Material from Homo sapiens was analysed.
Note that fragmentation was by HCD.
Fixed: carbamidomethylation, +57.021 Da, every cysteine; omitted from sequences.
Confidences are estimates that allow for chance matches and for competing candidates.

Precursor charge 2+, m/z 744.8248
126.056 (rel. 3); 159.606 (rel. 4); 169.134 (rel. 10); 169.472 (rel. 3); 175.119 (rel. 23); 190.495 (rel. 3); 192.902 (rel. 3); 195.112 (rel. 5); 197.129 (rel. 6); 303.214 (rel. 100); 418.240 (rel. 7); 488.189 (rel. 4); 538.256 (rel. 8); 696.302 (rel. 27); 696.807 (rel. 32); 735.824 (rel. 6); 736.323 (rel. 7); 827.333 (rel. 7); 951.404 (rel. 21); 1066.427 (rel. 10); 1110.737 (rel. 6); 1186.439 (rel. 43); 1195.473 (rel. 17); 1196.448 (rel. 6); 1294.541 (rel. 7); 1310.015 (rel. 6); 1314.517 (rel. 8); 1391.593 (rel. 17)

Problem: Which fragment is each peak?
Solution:
internal PV-CO: 169.134
y1: 175.119
b2: 195.112
internal PV: 197.129
y2: 303.214
y3: 418.240
b5: 538.256
y12^2+: 696.302
y12^2+ isotope: 696.807
prec-H2O^2+: 735.824
prec-NH3^2+: 736.323
b8: 827.333
y8: 951.404
y9: 1066.427
b11: 1186.439
y10: 1195.473
y11: 1294.541
b12: 1314.517
y12: 1391.593

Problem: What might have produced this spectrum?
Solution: {"PPVEDSSDEDDKR": "almost certain, 99%"}

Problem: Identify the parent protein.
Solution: Dolichyl-diphosphooligosaccharide--protein glycosyltransferase subunit STT3B (STT3B, Q8TCJ2), residues 493 to 505.

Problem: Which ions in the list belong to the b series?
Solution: b2, b5, b8, b11 and b12.

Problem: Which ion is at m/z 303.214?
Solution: The signal at m/z 303.214 corresponds to y2, namely the last 2 residues (KR), charge 1+.

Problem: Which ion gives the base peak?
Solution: You are looking at y2 at m/z 303.214, which corresponds to the last 2 residues (KR), charge 1+.